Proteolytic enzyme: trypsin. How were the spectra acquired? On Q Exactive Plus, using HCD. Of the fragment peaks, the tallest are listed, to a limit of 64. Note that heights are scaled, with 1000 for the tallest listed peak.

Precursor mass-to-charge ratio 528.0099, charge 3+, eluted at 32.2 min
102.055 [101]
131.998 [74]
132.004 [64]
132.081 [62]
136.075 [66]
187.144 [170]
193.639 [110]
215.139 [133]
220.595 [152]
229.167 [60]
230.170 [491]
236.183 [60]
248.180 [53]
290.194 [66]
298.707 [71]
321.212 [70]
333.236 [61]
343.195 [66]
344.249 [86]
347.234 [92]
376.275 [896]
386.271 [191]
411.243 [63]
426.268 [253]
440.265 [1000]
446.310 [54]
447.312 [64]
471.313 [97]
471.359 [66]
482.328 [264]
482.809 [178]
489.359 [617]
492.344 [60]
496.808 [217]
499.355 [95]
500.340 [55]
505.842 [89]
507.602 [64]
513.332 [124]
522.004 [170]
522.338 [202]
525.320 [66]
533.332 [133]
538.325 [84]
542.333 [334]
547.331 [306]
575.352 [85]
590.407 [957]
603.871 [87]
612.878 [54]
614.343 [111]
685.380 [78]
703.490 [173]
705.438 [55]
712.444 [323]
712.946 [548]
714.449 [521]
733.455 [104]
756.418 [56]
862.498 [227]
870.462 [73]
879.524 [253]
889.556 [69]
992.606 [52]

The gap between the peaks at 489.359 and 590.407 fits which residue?
The gap is 101.048, which matches threonine (T), residue mass 101.048.

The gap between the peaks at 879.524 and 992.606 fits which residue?
The separation is 113.082, consistent with leucine or isoleucine (L/I) at residue mass 113.084.

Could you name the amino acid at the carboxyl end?
Lysine [K].

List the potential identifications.
(+229.16)-RLPPGEITLK(+229.16)
Posterior probability: 99%

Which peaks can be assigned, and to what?
  376.275 y1
  489.359 y2
  590.407 y3
  703.490 y4
  889.556 y6
  542.333 y8^2+
  386.271 b1
  193.639 b1^2+
  499.355 b2
  298.707 b3^2+
  347.234 b4^2+
  879.524 b6
  440.265 b6^2+
  992.606 b7
  496.808 b7^2+
  547.331 b8^2+
  603.871 b9^2+
  533.332 y8-H2O^2+
  482.328 b2-NH3
  290.194 b3-NH3^2+
  733.455 b5-NH3
  862.498 b6-NH3
  538.325 b8-H2O^2+
  471.359 a2
  522.004 parent-H2O^3+
  187.144 int IT-CO
  215.139 int IT
  102.055 imm E
  230.170 intact tag
  522.338 parent-H2O^3+ M+1

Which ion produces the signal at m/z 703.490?
The peak at m/z 703.490 is assigned to y4, which represents the last 4 residues (ITLK), charge 1+.

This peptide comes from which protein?
Beta sliding clamp (DQK91_03980, A0A6P1ZNG6), residues 80 to 89.

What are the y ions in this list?
y1, y2, y3, y4, y6 and y8.